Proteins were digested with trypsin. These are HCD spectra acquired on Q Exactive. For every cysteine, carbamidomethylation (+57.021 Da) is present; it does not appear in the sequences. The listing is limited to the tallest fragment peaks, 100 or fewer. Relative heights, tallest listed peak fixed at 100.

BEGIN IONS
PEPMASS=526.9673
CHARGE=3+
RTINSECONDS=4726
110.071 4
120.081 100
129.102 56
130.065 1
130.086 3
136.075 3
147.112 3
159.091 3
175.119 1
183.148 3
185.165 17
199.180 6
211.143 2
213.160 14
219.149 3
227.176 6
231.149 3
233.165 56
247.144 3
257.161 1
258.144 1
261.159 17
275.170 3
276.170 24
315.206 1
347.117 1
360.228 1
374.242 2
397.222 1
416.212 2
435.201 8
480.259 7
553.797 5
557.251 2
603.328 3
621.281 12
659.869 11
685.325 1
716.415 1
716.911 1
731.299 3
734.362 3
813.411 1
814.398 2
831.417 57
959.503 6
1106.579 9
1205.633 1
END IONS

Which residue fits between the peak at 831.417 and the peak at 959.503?
A residue mass of 128.095, that of lysine (K), matches the observed gap of 128.086.

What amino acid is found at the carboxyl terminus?
Lysine, K.

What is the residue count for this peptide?
Peptide length = 12 residues.

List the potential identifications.
1. FLLVFKPIWCQK 0.99

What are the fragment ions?
y1 at 147.112; y2 at 275.170; y3 at 435.201; y4 at 621.281; y5 at 734.362; y6 at 831.417; y6++ at 416.212; y7 at 959.503; y7++ at 480.259; y8 at 1106.579; y8++ at 553.797; y9++ at 603.328; y10++ at 659.869; y11++ at 716.415; b2 at 261.159; b3 at 374.242; y1-H2O at 129.102; y1-NH3 at 130.086; y2-H2O at 257.161; y2-NH3 at 258.144; y6-NH3 at 814.398; a2 at 233.165; int(PI-CO) at 183.148; int(LV-CO) at 185.165; int(LL-CO) at 199.180; int(PI) at 211.143; int(LV) at 213.160; int(VF-CO) at 219.149; int(LL) at 227.176; int(VF) at 247.144; int(FK) at 276.170; int(WC) at 347.117; int(LVF) at 360.228; int(PIW) at 397.222; int(PIWC) at 557.251; immonium F at 120.081; immonium W at 159.091; y11++ isotope at 716.911

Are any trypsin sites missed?
None were missed.